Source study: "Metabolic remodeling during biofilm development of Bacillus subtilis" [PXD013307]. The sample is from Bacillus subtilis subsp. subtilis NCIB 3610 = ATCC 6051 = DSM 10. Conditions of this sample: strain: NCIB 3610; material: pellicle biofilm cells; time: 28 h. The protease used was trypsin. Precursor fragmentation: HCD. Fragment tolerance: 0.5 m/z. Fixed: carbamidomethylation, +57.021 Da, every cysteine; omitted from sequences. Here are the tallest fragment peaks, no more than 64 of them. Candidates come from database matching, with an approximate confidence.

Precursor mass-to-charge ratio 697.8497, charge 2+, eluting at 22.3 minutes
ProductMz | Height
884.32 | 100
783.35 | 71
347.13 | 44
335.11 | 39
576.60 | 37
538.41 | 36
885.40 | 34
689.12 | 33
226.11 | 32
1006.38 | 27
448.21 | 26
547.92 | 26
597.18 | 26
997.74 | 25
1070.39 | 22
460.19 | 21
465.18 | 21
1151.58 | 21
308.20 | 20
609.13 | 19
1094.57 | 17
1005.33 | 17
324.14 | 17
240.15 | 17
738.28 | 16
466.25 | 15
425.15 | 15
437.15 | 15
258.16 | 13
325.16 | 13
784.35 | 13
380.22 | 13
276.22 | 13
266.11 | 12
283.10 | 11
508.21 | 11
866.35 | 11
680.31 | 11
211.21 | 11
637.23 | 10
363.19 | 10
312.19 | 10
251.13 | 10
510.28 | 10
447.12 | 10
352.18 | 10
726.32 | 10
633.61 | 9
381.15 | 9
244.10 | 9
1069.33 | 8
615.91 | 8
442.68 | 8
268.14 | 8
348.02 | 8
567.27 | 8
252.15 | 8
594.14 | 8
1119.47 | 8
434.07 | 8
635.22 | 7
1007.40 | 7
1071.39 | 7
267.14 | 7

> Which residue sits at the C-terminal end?
Lysine, symbol K.

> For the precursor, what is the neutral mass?
The calculation (m/z − 1.00728) × 2 returns 1393.685 Da.

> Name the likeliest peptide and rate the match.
{"ENGPITGEHIAEK": "near certain, 99%"}

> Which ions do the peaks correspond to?
y8 884.32, y7 783.35, y3 347.13, y11 2+ 576.60, y8 iso1 885.40, p-H2O 2+ 689.12, b2-H2O 226.11, y10 2+ 547.92, y5 597.18, y4 460.19, y11 1151.58, y10 1094.57, y7 iso1 784.35, y2 276.22, b3-H2O 283.10, y8-H2O 866.35, y6 726.32, b2 244.10, y8 2+ 442.68, b6-H2O 594.14, b11 1119.47

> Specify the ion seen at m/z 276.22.
At m/z 276.22: y2, corresponding to the last 2 residues (EK), charge 1+.

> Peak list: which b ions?
b2 and b11.